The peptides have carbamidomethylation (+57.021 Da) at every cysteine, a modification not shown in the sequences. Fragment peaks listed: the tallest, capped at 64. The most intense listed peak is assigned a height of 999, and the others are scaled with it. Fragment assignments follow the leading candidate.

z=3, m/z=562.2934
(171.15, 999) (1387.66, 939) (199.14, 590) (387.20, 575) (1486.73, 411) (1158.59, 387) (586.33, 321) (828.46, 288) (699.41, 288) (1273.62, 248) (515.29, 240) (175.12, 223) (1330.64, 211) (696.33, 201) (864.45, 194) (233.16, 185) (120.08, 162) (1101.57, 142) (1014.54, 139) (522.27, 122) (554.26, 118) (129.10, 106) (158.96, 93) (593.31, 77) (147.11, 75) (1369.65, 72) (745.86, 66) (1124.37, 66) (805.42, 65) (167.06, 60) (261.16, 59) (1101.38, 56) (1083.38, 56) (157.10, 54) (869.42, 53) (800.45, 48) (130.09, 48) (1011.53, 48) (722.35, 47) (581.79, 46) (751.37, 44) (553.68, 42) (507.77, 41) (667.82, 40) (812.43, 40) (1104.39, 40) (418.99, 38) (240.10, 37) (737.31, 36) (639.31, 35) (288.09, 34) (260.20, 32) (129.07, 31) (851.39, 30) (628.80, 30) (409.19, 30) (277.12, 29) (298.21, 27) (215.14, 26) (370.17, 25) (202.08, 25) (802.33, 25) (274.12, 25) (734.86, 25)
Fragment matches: 129.10 internal VG-CO, 157.10 internal VG, 171.15 a2, 175.12 y1, 199.14 b2, 274.12 internal SW, 298.21 b3, 370.17 y3-NH3, 387.20 y3, 507.77 y8++, 515.29 y4, 586.33 y5, 628.80 y11-NH3++, 699.41 y6, 734.86 y14-H2O++, 828.46 y7, 1014.54 y8, 1101.57 y9, 1158.59 y10, 1273.62 y11, 1330.64 y12, 1369.65 y13-H2O, 1387.66 y13, 1486.73 y14
Rank 1: VVVGGN[Deamidated]GSWELAKPDR (0.98)
Calculated mass: 1683.8580 Da
Mass error: +0.2 ppm
Backbone bonds with an ion: 13 of 15
Source protein: Putative radical SAM domain protein (NVIE_007950, A0A060HI89)
Neutral mass: 1683.858 Da
Order taken from the database: P14-D15

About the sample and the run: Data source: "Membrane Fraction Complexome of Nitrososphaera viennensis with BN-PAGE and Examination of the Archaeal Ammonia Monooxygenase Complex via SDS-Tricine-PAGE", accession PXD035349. Organism: Nitrososphaera viennensis EN76. Sample conditions: strain: EN76; material: membrane fraction; medium: freshwater medium with ammonium chloride and pyruvate; setting: continuous bioreactor culture; extract: n-dodecyl-beta-D-maltoside solubilised membrane proteins, gel bands. Digestion protease: trypsin. The instrument used was Q Exactive HF. The software merged each recognised isotope cluster into one peak at charge 1.